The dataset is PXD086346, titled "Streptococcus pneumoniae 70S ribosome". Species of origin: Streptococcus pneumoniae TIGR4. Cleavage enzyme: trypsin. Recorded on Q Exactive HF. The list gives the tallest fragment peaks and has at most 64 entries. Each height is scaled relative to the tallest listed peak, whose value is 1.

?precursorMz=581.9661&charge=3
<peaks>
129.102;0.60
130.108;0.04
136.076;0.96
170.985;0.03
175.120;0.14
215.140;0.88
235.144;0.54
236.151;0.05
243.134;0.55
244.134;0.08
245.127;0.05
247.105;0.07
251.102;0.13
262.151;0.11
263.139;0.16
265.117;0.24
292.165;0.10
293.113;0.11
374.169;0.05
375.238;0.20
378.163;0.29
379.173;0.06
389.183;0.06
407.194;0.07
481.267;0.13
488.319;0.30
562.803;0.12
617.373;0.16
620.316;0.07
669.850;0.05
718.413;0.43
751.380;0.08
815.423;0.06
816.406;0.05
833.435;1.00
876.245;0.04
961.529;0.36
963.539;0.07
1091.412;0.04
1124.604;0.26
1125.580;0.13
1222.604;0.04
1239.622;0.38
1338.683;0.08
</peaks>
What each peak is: [(175.120, "y1 +R"), (262.151, "y2 +S"), (375.238, "y3 +L"), (488.319, "y4 +L"), (617.373, "y5 +E"), (718.413, "y6 +T"), (833.435, "y7 +D"), (961.529, "y8 +K"), (481.267, "y8++"), (1124.604, "y9 +Y"), (562.803, "y9++"), (1239.622, "y10 +D"), (620.316, "y10++"), (1338.683, "y11 +V"), (669.850, "y11++"), (751.380, "y12++ +Y"), (243.134, "b2 +IE"), (245.127, "y2-NH3"), (236.151, "y4-NH3++"), (815.423, "y7-H2O"), (816.406, "y7-NH3"), (1222.604, "y10-NH3"), (215.140, "a2"), (235.144, "YV-CO internal"), (263.139, "YV internal"), (265.117, "EY-CO internal"), (292.165, "YK internal"), (293.113, "EY internal"), (407.194, "DYK internal"), (136.076, "imm(Y)")]
Suggested sequence: IEYVDYKDTELLSR, probability 0.99
PTMs: none | Formula: C78H122N18O27 | Monoisotopic mass: 1742.8727 Da | Precursor mass error: +2.2 ppm | Explained intensity: 82% | Cleavages seen: 12 of 13 | Residues the ladder does not order: I1-E2